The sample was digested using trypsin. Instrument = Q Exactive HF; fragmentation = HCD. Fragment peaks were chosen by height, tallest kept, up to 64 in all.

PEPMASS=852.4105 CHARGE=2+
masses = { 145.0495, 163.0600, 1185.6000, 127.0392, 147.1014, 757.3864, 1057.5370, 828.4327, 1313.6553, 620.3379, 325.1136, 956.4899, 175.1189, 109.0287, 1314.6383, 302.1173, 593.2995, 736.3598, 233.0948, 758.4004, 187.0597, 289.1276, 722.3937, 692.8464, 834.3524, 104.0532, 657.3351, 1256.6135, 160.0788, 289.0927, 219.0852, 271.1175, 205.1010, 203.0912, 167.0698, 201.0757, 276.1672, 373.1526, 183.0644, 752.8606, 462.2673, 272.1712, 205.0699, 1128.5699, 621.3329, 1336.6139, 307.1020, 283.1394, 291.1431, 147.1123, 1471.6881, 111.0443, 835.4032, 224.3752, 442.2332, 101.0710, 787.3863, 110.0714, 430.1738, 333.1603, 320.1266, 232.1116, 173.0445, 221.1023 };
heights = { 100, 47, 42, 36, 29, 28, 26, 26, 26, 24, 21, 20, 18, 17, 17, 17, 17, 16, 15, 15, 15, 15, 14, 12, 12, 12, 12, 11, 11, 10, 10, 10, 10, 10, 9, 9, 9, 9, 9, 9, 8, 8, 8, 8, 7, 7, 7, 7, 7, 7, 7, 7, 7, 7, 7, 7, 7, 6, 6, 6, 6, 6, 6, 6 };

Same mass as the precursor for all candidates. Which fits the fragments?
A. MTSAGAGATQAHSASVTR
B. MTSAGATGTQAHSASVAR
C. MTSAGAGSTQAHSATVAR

MTSAGAGATQAHSASVTR, option A. Matches (b and y ions) = 18 for A, 10 for B and 11 for C.

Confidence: 99%
Assignments: 1185.60 (y12); 757.39 (y7); 1057.54 (y10); 828.43 (y8); 1313.66 (y14); 620.34 (y6); 956.49 (y9); 175.12 (y1); 302.12 (b3-H2O); 593.30 (y12^2+); 736.36 (y16^2+); 233.09 (b2); 692.85 (y15^2+); 104.05 (immonium M); 657.34 (y14^2+); 1256.61 (y13); 205.10 (a2); 276.17 (y2); 373.15 (b4-H2O); 462.27 (y4); 1128.57 (y11); 101.07 (immonium Q); 110.07 (immonium H); 430.17 (b5-H2O); 320.13 (b3)